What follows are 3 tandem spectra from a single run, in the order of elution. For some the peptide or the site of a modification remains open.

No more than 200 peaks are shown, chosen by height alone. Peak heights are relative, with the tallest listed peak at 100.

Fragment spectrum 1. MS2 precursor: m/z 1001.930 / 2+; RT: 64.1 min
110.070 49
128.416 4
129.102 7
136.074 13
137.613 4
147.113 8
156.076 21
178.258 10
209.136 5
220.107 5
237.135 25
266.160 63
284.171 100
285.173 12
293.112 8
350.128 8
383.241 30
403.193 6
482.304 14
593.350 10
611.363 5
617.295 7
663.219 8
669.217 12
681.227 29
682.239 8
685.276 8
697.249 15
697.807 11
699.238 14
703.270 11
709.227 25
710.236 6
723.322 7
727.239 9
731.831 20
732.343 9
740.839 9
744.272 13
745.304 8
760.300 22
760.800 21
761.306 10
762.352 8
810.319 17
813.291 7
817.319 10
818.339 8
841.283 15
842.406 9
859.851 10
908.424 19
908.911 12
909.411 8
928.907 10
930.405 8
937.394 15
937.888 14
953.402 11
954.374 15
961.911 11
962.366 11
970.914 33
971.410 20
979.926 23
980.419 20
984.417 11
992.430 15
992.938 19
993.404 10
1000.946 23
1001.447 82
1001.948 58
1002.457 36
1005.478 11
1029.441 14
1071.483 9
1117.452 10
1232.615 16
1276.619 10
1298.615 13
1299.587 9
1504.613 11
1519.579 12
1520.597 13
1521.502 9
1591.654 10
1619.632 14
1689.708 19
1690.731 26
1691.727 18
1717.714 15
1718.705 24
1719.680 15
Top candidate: ADYESHNLYTC(+71.04)EVVHK with an aluminium ion in place of three protons (+23.958 Da); the site is not settled (possible)
Precursor neutral mass: 2001.845 Da
Assigned peaks: [(284.17, "y2"), (266.16, "y2-H2O"), (110.07, "Imm-H"), (383.24, "y3"), (709.23, "b6-H2O"), (841.28, "b7"), (954.37, "b8"), (1719.68, "b14"), (699.24, "a6"), (482.30, "y4"), (136.07, "Imm-Y"), (285.17, "y2 isotope"), (908.91, "y14(2+)"), (593.35, "y5-H2O"), (993.40, "precursor-NH3(2+)"), (1276.62, "y10"), (727.24, "b6"), (350.13, "b3"), (147.11, "y1"), (909.41, "y14(2+) isotope"), (129.10, "y1-H2O"), (710.24, "b6-H2O isotope"), (611.36, "y5")]

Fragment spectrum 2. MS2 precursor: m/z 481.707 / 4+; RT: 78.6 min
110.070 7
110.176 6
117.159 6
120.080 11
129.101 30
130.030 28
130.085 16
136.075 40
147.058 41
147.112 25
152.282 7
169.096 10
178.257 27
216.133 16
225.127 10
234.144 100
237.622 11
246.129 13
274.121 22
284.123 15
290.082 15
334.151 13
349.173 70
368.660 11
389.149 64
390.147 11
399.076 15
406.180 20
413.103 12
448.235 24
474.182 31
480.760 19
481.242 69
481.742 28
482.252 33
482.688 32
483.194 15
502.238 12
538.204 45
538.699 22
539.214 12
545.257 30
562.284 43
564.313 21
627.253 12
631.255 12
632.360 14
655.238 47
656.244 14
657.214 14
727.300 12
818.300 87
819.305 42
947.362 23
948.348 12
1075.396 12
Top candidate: VC(+71.04)DIEYEQLC(+71.04)NVDSK plus an aluminium ion in place of three protons (+23.958 Da), site not determined (possible)
Precursor neutral mass: 1922.799 Da
Assigned peaks: [(234.14, "y2"), (818.30, "b6"), (349.17, "y3"), (389.15, "b3"), (655.24, "b5"), (562.28, "y5"), (819.31, "b6 isotope"), (136.08, "Imm-Y"), (545.26, "y5-NH3"), (129.10, "y1-H2O"), (147.11, "y1"), (448.24, "y4"), (274.12, "b2"), (130.09, "y1-NH3"), (216.13, "y2-H2O"), (290.08, "int(C[+71.0371]D)"), (656.24, "b5 isotope"), (246.13, "a2"), (1075.40, "b8"), (502.24, "b4")]

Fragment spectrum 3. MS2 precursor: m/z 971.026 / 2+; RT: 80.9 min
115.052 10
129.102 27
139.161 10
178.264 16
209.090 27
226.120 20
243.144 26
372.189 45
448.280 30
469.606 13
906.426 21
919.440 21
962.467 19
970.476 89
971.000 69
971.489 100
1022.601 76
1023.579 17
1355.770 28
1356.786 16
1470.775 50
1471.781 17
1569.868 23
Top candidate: NKEVN(+0.98)GYIPNHLISLTK (probable)
PTMs: deamidation on N5
Matched intensity: 47%
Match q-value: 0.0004
Precursor neutral mass: 1940.037 Da
Assigned peaks: [(1022.60, "y9"), (1470.78, "y13"), (372.19, "b3"), (448.28, "y4"), (1355.77, "y12"), (129.10, "y1-H2O"), (243.14, "b2"), (1569.87, "y14"), (919.44, "b8"), (226.12, "b2-NH3"), (1471.78, "y13 isotope")]

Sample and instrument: Sample details: organism: Saccharomyces cerevisiae. Protein digestion was performed with trypsin. Note that fragmentation was by HCD.